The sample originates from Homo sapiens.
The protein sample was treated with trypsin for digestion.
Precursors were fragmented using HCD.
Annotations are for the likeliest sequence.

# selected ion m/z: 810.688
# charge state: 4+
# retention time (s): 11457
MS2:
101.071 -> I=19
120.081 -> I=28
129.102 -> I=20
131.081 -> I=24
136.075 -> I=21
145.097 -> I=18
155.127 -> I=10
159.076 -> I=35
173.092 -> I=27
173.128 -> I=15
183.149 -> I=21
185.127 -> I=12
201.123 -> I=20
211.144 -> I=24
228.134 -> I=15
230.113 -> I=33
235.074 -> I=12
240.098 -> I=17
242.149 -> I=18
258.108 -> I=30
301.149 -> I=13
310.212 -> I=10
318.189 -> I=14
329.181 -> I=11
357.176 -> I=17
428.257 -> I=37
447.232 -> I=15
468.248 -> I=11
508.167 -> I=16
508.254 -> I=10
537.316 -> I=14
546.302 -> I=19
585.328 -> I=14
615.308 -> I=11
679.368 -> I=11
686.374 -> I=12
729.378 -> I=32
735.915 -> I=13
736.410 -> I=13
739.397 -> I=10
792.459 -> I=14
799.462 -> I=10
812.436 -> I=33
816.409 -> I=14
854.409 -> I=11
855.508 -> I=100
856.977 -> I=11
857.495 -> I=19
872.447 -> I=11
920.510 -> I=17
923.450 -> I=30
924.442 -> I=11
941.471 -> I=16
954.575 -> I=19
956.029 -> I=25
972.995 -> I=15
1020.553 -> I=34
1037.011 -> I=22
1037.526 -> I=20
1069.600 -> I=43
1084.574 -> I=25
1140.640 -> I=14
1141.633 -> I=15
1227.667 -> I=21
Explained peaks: y6 (729.38); y7 (816.41); y12++ (679.37); y13++ (735.92); y14++ (792.46); y16++ (920.51); y17++ (956.03); y18++ (1020.55); y19++ (1084.57); b2 (159.08); b3 (230.11); b4 (301.15); b7 (615.31); b10 (872.45); y1-H2O (129.10); b11-H2O (941.47); a2 (131.08); SLQ internal (329.18); EVQ internal (357.18); Q immonium (101.07)
Ranked matches:
1) SAAASNLSGLSLQEAQQILNVSKLSPEEVQK | 90%
Elemental formula: C138H235N39O50; Theoretical neutral mass: 3238.7045 Da; Protein match: Mitochondrial import inner membrane translocase subunit TIM16 (PAM16, Q9Y3D7); Position in protein: 45-75; Precursor neutral mass: 3238.723 Da; Stretches of unproven order: S1-A2, S5-L7, S8-L10, S11-L12, N20-L24, P26-K31